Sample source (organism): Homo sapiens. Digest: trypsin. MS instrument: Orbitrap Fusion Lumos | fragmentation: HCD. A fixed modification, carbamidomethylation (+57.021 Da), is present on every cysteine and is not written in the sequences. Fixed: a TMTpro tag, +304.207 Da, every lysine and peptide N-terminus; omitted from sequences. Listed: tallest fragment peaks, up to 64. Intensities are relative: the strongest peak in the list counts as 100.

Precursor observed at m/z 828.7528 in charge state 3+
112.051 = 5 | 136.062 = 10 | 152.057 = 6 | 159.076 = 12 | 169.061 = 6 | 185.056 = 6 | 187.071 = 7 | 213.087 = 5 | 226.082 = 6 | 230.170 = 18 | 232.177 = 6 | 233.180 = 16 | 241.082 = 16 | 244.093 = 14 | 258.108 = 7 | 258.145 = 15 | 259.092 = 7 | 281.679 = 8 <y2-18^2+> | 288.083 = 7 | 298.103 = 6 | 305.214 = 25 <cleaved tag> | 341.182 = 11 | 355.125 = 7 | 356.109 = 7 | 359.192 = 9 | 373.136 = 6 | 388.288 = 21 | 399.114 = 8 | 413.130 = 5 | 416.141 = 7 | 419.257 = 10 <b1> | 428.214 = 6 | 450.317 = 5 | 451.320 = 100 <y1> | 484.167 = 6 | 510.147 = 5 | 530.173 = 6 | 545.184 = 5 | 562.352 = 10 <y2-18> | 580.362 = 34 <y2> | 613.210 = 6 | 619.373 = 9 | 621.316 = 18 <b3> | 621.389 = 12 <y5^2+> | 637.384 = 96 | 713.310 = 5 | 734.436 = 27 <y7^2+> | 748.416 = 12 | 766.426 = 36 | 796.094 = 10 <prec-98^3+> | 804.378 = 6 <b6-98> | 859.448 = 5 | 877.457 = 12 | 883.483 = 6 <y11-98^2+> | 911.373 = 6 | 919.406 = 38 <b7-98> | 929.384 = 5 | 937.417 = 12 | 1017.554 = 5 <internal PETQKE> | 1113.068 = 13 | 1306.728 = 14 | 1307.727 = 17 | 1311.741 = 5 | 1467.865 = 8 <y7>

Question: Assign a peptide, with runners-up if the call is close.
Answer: NSDGGS[Phospho]DPETQKEK
ID confidence: 98%

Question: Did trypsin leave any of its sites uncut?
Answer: Yes; the enzyme missed 1, after K12.